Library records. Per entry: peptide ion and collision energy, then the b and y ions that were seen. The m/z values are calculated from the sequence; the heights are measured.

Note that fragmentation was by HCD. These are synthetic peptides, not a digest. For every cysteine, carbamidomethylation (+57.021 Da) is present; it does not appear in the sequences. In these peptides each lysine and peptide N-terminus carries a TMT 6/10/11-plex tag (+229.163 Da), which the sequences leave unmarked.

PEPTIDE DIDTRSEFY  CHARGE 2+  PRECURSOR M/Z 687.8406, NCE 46
<pre>
	182.08|12 <y1>
	329.15|13 <y2>
	345.20|86 <b1>
	415.73|5 <b5 2+>
	458.28|28 <b2>
	523.77|2 <b7 2+>
	573.31|100 <b3>
	674.36|16 <b4>
	701.33|5 <y5>
	802.37|38 <y6>
	917.40|2 <y7>
	1030.48|5 <y8>
</pre>

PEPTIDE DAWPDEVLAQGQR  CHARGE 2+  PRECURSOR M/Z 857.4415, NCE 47
<pre>
	175.12|18 <y1>
	303.18|2 <y2>
	345.20|100 <b1>
	360.20|5 <y3>
	416.23|39 <b2>
	488.26|2 <y4>
	559.29|3 <y5>
	602.31|16 <b3>
	672.38|2 <y6>
	771.45|3 <y7>
	814.39|8 <b5>
	900.49|5 <y8>
	943.44|6 <b6>
	1015.52|1 <y9>
	1042.50|1 <b7>
	1112.57|2 <y10>
</pre>

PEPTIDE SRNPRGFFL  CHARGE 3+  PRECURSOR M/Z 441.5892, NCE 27
<pre>
	132.10|100 <y1>
	237.16|65 <b2 2+>
	279.17|42 <y2>
	294.18|77 <b3 2+>
	420.75|15 <b5 2+>
	449.26|8 <b6 2+>
	522.80|15 <b7 2+>
	596.33|38 <b8 2+>
	736.41|38 <y6>
	850.46|15 <y7>
</pre>